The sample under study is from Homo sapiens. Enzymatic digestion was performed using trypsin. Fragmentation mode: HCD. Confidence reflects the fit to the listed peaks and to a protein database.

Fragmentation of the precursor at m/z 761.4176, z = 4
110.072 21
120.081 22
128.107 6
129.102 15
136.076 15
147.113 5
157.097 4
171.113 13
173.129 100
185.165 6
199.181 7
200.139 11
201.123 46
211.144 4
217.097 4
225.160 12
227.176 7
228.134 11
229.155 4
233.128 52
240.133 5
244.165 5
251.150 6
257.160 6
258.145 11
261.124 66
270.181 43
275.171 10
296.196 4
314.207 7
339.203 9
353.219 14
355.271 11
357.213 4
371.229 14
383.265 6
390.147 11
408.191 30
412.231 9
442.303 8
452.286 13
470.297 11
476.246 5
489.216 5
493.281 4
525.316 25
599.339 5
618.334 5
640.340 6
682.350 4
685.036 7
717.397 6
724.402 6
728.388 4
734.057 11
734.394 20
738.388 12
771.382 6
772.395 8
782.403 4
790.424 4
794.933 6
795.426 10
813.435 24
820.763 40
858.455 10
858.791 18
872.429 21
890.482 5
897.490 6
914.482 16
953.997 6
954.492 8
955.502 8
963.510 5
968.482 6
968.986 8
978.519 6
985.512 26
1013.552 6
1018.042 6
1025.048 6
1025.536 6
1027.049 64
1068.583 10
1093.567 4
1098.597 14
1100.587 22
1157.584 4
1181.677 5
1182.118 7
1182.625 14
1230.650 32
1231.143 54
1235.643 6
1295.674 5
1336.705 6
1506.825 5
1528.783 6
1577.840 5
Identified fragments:
mz,ion
147.113,y1 +K
1577.840,y13
978.519,y16++ +YSK
1027.049,y17++ +P
685.036,y17+++
1100.587,y18++ +F
734.057,y18+++
1182.118,y19++ +Y
1230.650,y20++ +P
820.763,y20+++
858.455,y21+++ +I
1336.705,y22++ +V
201.123,b2 +SI
314.207,b3 +I
371.229,b4 +G
470.297,b5 +V
129.102,y1-H2O
1018.042,y17-H2O++
296.196,b3-H2O
353.219,b4-H2O
452.286,b5-H2O
724.402,b13-H2O++
173.129,a2
240.133,internal GSI-H2O
258.145,internal GSI
270.181,internal IGV
357.213,internal GSIV
383.265,internal IIGV
408.191,internal PYF
476.246,internal PYSK
120.081,imm F
136.076,imm Y
734.394,y18+++ isotope
858.791,y21+++ isotope
1182.625,y19++ isotope
1231.143,y20++ isotope
Putative peptide: SIIGVIPYFPYSKQC(+57.02)KMRKRGSIVSK (good)
Modified residues: carbamidomethylation on C15 | Molecular formula: C138H228N38O35S2 | Protein: Phosphoribosyl pyrophosphate synthase-associated protein 2 (PRPSAP2, O60256) | Location: 103-128 | Organism: Homo sapiens